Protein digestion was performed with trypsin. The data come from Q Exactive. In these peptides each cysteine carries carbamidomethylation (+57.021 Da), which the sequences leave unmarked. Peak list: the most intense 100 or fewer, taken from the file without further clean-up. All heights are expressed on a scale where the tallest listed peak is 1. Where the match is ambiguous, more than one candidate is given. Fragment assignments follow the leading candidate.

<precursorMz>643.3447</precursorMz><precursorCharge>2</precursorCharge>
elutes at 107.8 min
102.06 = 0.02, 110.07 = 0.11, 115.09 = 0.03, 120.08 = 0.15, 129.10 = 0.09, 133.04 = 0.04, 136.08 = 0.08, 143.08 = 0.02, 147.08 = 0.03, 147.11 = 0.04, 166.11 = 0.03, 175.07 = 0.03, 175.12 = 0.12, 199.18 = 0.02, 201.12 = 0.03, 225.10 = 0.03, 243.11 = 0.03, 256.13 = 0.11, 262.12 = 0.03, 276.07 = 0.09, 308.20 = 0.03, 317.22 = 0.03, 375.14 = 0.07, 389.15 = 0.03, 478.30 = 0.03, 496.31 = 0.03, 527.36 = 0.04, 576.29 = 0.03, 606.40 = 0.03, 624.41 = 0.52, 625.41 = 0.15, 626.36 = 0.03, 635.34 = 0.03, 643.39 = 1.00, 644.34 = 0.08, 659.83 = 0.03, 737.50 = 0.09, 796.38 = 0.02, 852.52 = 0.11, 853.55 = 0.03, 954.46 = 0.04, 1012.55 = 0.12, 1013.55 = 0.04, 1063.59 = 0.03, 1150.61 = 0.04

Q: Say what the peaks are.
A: y1 = 147.11, y3 = 317.22, y5 = 527.36, y6 = 624.41, y7 = 737.50, y8 = 852.52, y9 = 1012.55, b2 = 175.07, y1-H2O = 129.10, b3-H2O = 256.13, a2 = 147.08, internal CD = 276.07, internal IPP = 308.20, internal VCD = 375.14, internal CDI = 389.15, internal PPIGL = 478.30, C(cam) immonium = 133.04, y6+i = 625.41, y9+i = 1013.55

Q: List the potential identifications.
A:
- SSVCDIPPIGLK (very strong)

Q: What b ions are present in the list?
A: b2.

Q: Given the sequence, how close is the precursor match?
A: Taking 643.3447 as the calculated m/z, the error equals +0.1 ppm.

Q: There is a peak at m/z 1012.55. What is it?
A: Ion y9 is the peak at m/z 1012.55: the last 9 residues (CDIPPIGLK), charge 1+.

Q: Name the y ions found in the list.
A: y1, y3, y5, y6, y7, y8 and y9.